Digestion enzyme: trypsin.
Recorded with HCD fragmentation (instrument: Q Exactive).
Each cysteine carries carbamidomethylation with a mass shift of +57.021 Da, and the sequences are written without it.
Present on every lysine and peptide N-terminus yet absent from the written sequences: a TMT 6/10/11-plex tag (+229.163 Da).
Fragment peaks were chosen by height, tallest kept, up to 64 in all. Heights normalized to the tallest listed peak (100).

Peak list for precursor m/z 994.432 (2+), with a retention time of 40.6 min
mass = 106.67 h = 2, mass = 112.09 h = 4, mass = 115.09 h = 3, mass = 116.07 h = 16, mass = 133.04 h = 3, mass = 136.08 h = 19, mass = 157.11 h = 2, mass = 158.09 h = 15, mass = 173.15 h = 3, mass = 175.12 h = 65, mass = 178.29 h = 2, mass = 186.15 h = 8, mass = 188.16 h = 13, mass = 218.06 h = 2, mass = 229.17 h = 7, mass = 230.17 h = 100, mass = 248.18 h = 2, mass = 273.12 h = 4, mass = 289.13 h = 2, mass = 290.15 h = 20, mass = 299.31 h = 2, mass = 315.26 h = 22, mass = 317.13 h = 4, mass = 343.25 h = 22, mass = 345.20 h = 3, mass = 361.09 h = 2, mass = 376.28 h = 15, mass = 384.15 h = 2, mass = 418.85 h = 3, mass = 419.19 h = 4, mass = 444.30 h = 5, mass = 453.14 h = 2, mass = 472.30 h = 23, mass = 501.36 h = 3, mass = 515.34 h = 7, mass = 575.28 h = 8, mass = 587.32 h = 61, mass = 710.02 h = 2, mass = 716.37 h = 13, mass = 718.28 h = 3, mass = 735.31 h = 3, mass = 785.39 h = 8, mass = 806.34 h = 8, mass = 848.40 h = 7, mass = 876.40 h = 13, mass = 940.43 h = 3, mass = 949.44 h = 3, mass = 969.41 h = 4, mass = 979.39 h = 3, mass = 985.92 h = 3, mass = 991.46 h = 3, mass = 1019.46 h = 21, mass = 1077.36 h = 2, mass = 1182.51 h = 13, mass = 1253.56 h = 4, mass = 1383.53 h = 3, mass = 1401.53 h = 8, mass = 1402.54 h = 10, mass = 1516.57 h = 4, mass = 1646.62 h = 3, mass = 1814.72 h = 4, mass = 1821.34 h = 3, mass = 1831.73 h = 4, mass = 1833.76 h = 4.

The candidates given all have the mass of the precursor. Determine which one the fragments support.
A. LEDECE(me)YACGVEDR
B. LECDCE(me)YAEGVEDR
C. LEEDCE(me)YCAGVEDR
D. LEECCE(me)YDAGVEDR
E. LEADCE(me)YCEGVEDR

It is A, LEDECE(me)YACGVEDR. The matched b and y ions number 17 for A, 7 for B, 13 for C, 7 for D and 7 for E.

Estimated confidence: probable
Fragment ions: {"175.12": "y1", "290.15": "y2", "419.19": "y3", "575.28": "y5", "735.31": "y6", "806.34": "y7", "969.41": "y8", "1401.53": "y11", "1516.57": "y12", "343.25": "b1", "472.30": "b2", "587.32": "b3", "716.37": "b4", "876.40": "b5", "1019.46": "b6", "1182.51": "b7", "1253.56": "b8", "157.11": "y1-18", "158.09": "y1-17", "273.12": "y2-17", "718.28": "y6-17", "1383.53": "y11-18", "315.26": "a1", "444.30": "a2", "848.40": "a5", "991.46": "a6", "985.92": "p-17^2+", "218.06": "internal-CG", "317.13": "internal-CGV", "112.09": "Imm-R-17", "133.04": "Imm-C(cam)", "136.08": "Imm-Y", "230.17": "intact tag", "1402.54": "y11 isotope"}